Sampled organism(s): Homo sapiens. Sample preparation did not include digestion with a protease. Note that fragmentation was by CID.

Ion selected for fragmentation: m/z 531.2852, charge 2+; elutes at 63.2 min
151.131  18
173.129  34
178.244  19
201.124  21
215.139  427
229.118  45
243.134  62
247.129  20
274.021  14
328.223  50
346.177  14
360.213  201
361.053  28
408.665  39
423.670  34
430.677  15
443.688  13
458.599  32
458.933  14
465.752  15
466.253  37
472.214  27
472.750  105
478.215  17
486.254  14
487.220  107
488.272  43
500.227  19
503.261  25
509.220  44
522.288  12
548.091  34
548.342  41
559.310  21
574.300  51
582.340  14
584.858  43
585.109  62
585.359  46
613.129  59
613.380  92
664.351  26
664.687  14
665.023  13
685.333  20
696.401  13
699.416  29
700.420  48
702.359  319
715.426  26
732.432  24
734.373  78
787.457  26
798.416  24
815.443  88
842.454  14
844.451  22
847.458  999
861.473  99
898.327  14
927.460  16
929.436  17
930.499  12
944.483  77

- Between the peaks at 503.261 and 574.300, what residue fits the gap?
  Difference 71.039, in line with alanine (A) (residue mass 71.037).

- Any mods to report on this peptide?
  No, there is none to report.

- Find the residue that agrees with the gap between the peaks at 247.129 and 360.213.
  They sit 113.084 apart, and that matches leucine or isoleucine (L/I) (residue mass 113.084).

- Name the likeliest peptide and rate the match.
  FLNQAQIEV, 0.99

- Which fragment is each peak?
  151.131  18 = ?
173.129  34 = ?
178.244  19 = ?
201.124  21 = ?
215.139  427 = ?
229.118  45 = y2-H2O
243.134  62 = ?
247.129  20 = y2
274.021  14 = ?
328.223  50 = ?
346.177  14 = ?
360.213  201 = y3
361.053  28 = ?
408.665  39 = ?
423.670  34 = ?
430.677  15 = ?
443.688  13 = ?
458.599  32 = ?
458.933  14 = ?
465.752  15 = ?
466.253  37 = ?
472.214  27 = ?
472.750  105 = ?
478.215  17 = ?
486.254  14 = ?
487.220  107 = ?
488.272  43 = y4
500.227  19 = ?
503.261  25 = b4
509.220  44 = ?
522.288  12 = ?
548.091  34 = ?
548.342  41 = ?
559.310  21 = y5
574.300  51 = b5
582.340  14 = ?
584.858  43 = ?
585.109  62 = ?
585.359  46 = ?
613.129  59 = ?
613.380  92 = ?
664.351  26 = ?
664.687  14 = ?
665.023  13 = ?
685.333  20 = b6-NH3
696.401  13 = ?
699.416  29 = ?
700.420  48 = ?
702.359  319 = b6
715.426  26 = ?
732.432  24 = ?
734.373  78 = ?
787.457  26 = ?
798.416  24 = b7-NH3
815.443  88 = b7
842.454  14 = ?
844.451  22 = ?
847.458  999 = ?
861.473  99 = ?
898.327  14 = ?
927.460  16 = b8-NH3
929.436  17 = ?
930.499  12 = ?
944.483  77 = b8

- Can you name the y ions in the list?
  y2, y3, y4 and y5.